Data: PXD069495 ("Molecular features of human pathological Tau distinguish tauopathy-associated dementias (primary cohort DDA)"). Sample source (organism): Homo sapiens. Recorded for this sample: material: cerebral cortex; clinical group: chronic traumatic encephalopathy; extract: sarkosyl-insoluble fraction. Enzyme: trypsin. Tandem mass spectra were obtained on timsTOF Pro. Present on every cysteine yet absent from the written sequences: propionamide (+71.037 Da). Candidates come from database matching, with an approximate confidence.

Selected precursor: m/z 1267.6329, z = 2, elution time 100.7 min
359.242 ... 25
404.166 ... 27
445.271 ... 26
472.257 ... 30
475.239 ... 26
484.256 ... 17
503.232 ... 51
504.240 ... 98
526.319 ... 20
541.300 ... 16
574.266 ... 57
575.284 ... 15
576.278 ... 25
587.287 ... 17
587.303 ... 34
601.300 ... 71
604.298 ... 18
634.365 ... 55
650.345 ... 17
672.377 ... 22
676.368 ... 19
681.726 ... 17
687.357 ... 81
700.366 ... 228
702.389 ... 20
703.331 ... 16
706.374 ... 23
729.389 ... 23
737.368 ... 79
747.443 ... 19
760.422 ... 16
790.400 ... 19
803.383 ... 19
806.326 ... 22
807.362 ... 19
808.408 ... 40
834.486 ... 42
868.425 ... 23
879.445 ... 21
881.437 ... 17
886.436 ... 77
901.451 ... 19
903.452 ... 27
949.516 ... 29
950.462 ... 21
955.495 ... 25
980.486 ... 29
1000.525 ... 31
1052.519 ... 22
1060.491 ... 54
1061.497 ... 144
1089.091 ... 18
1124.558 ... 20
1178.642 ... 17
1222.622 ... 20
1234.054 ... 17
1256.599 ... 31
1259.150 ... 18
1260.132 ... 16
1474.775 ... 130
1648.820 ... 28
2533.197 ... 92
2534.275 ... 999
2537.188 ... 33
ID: CLIAEVWCPVTDLDSIQFALR - confident
Modified residues: only the fixed ones | Monoisotopic mass: 2533.2709 Da | Precursor mass error: -7.8 ppm | Share of listed intensity explained: 56% | From protein: V-type proton ATPase 116 kDa subunit a 1 (ATP6V0A1, Q93050) | Species: Homo sapiens | Observed mass: 2533.251 Da | Residues the ladder does not order: C1-A4, P9-V10, T11-L13, Q17-F18, A19-R21
Labelled peaks:
359.242,y3
472.257,b4
601.300,b5
634.365,y5
700.366,b6
729.389,y13-NH3 2+
747.443,y6
834.486,y7
868.425,b7-H2O
886.436,b7
949.516,y8
1060.491,b8
1256.599,b10
1259.150,parent-NH3 2+
1474.775,y13
1648.820,y14
2534.275,parent